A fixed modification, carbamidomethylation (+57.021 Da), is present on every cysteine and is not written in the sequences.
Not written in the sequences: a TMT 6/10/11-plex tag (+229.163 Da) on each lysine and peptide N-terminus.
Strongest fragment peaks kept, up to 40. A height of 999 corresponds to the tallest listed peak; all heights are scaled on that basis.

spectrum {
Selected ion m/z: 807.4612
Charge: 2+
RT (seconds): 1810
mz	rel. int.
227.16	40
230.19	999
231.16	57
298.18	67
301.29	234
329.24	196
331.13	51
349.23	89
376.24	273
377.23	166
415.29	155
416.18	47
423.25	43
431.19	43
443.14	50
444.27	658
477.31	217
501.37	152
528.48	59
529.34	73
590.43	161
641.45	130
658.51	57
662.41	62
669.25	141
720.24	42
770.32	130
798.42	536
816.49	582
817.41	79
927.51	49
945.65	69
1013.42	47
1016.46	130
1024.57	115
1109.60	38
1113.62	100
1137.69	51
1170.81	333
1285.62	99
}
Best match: VDGPAEPELTK
Match probability: 0.99
Chemical formula: C66[13C]8H122N14[15N]2O23
Monoisotopic mass: 1612.9078 Da
Matched intensity: 58%
Backbone bonds with an ion: 9 of 10
From protein: Protein disulfide-isomerase A2 (Pdia2, D3Z6P0)
Species: Mus musculus
Peak labels:
mz,ion
301.29,a1
329.24,b1
376.24,y1
444.27,b2
477.31,y2
501.37,b3
590.43,y3
641.45,a5
669.25,b5
816.49,y5
817.41,y5 M+1
927.51,y6-H2O
945.65,y6
1016.46,y7
1024.57,b8
1109.60,a9
1113.62,y8
1137.69,b9
1170.81,y9
1285.62,y10

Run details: The specimen is from Mus musculus. Protease used: trypsin. Instrument = Orbitrap Eclipse. Fragments were measured at unit resolution, so match them within 0.5 m/z.